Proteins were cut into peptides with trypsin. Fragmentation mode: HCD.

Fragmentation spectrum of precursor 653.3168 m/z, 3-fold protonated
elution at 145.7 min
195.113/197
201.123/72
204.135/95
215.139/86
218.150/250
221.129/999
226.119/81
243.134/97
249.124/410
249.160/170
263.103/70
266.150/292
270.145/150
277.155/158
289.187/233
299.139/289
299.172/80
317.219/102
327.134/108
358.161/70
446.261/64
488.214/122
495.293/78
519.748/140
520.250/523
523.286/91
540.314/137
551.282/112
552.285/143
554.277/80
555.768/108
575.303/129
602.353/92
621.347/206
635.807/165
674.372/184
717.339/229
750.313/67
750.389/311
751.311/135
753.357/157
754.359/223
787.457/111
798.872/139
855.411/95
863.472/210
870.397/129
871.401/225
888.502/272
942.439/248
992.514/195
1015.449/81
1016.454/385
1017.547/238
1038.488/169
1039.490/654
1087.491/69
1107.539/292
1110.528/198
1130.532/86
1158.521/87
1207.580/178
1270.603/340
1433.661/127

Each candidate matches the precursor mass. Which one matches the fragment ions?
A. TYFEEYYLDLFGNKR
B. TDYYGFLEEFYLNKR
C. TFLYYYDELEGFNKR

TFLYYYDELEGFNKR (C). Tally of matched b and y ions: 1 for A, 0 for B and 13 for C.

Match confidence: secure
Marked peaks: a_2 (221.129), b_2 (249.124), y_10 (1270.603), y_6 (750.389), y_9 (1107.539), y_11++ (717.339), y_7 (863.472), y_5 (621.347), y_8 (992.514), y_10++ (635.807), y_12++ (798.872), y_11 (1433.661), y_13++ (855.411), y_9++ (554.277), internal DEL (358.161)
Looks chimeric with: SSIETLVEEIGK (2+), giving y_2 (204.135), y_3 (317.219), y_4 (446.261), y_5 (575.303), y_6 (674.372), y_7 (787.457), y_8 (888.502), y_9 (1017.547)